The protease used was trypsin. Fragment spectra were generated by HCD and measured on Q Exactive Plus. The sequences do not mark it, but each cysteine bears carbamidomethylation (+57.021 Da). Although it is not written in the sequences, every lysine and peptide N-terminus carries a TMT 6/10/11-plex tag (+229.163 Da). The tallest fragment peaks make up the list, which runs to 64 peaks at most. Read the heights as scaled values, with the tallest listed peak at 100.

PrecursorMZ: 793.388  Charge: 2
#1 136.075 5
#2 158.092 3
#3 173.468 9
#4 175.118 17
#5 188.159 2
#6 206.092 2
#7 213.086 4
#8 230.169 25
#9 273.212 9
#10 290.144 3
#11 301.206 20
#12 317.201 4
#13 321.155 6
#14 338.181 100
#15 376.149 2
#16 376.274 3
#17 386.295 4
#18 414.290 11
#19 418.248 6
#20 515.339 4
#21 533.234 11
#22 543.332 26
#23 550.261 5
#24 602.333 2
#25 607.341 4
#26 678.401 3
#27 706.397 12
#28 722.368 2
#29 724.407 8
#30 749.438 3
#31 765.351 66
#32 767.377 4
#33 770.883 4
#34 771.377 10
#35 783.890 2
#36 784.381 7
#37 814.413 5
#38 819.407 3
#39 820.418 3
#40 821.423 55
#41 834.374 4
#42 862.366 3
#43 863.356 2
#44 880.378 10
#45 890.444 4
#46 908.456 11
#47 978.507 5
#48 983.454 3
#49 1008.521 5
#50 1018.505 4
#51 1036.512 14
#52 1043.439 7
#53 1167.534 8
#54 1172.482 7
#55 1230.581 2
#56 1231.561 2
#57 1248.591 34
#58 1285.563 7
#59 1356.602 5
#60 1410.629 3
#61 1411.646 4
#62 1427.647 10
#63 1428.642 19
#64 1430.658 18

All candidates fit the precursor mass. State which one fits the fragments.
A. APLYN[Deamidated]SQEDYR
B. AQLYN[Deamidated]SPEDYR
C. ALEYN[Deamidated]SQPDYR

C, namely ALEYN[Deamidated]SQPDYR. Tally of matched b and y ions: 6 for A, 6 for B and 17 for C.

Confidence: very high
Peak annotations: 338.181 = y2 | 765.351 = y6 | 821.423 = b5 | 1248.591 = b9 | 543.332 = b3 | 230.169 = intact tag | 301.206 = b1 | 175.118 = y1 | 1036.512 = b7 | 706.397 = b4 | 908.456 = b6 | 414.290 = b2 | 533.234 = y4-NH3 | 880.378 = y7 | 273.212 = a1 | 1285.563 = y10 | 1043.439 = y8 | 1172.482 = y9 | 784.381 = parent-H2O++ | 321.155 = y2-NH3 | 1008.521 = a7 | 136.075 = imm Y | 550.261 = y4 | 515.339 = a3 | 890.444 = b6-H2O | 386.295 = a2 | 213.086 = internal PD | 1411.646 = b10 | 1018.505 = b7-H2O | 158.092 = y1-NH3 | 862.366 = y7-H2O | 678.401 = a4 | 1231.561 = b9-NH3 | 863.356 = y7-NH3 | 376.149 = internal PDY | 1230.581 = b9-H2O